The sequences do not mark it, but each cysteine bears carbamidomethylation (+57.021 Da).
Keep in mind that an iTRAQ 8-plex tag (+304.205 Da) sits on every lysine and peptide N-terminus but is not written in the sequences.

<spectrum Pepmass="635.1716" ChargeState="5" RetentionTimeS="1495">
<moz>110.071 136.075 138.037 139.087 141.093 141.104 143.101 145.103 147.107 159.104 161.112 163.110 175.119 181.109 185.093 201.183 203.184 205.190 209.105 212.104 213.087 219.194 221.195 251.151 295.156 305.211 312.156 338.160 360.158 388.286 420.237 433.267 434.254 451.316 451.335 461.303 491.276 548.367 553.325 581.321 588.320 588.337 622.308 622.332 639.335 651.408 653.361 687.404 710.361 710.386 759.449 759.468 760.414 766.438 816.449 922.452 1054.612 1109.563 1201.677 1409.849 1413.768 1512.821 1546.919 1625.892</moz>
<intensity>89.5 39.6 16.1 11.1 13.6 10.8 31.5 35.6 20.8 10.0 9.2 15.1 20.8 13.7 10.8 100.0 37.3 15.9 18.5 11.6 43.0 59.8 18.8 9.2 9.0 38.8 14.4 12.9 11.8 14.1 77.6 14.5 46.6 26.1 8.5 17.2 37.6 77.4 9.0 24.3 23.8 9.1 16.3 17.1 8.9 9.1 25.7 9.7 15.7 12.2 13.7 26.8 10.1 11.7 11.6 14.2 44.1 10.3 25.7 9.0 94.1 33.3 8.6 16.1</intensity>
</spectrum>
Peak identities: 110.071 is imm(H), 305.211 is tag ion, 312.156 is internal PDV, 420.237 is b1, 451.316 is y1, 491.276 is b2, 548.367 is y2, 588.337 is b10 3+, 622.308 is b3, 651.408 is internal AFK, 759.468 is y4, 1054.612 is b4, 1201.677 is b5, 1409.849 is y7, 1413.768 is b7, 1512.821 is b8, 1546.919 is y8, 1625.892 is b9
Shortlist: {"DAMKFPDVIHAFKPNPK": "99%"}
Modifications: only the fixed ones; Elemental formula: C119[13C]28H235N35[15N]4O35S; Monoisotopic mass: 3170.8349 Da; Precursor error: -4.2 ppm; Cleavages seen: 12 of 16; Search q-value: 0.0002; From protein: Catalase (Ahy_A08g037744, A0A445BRP0)

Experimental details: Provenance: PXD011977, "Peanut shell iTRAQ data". Sample from Arachis hypogaea. Sample conditions: run type: fraction series; material: shell; extract: high-pH reversed-phase peptide fraction; itraq channels: mixed treatment conditions. Protein digestion was performed with trypsin. Run on TripleTOF 5600.